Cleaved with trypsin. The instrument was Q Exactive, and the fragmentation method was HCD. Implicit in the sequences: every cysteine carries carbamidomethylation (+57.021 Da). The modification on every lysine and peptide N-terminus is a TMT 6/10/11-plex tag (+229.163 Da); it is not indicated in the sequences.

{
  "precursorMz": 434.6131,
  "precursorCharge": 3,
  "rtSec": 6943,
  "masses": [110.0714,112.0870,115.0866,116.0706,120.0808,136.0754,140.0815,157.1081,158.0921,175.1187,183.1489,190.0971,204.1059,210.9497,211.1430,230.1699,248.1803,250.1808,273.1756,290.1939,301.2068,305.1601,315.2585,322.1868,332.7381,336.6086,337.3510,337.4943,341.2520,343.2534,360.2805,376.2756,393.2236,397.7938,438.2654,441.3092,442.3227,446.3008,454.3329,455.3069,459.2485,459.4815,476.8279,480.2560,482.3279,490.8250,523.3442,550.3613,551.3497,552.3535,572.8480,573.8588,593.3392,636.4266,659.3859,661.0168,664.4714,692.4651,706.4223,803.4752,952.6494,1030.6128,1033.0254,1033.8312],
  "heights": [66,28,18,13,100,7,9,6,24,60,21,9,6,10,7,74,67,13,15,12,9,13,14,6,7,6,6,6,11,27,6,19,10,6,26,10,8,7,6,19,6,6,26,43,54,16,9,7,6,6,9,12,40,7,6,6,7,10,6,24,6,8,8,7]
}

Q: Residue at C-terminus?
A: Arginine, written R.

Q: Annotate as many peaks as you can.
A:
| m/z | ion |
|---|---|
| 175.1187 | y(1) +R |
| 322.1868 | y(2) +F |
| 393.2236 | y(3) +A |
| 480.2560 | y(4) +S |
| 593.3392 | y(5) +L |
| 706.4223 | y(6) +I |
| 803.4752 | y(7) +P |
| 343.2534 | b(1) +I |
| 250.1808 | b(2)++ +R |
| 455.3069 | b(6)++ |
| 490.8250 | b(7)++ +A |
| 157.1081 | y(1)-H2O |
| 158.0921 | y(1)-NH3 |
| 305.1601 | y(2)-NH3 |
| 482.3279 | b(2)-NH3 |
| 290.1939 | b(3)-NH3++ |
| 692.4651 | b(4)-NH3 |
| 446.3008 | b(6)-H2O++ |
| 315.2585 | a(1) |
| 183.1489 | internal PI-CO |
| 211.1430 | internal PI |
| 112.0870 | R-NH3 immonium |
| 120.0808 | F immonium |
| 230.1699 | whole tag |

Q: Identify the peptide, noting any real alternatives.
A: IRPILSAFR
Posterior probability: 99%
Not ruled out: nothing close

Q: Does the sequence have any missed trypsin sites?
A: No, none.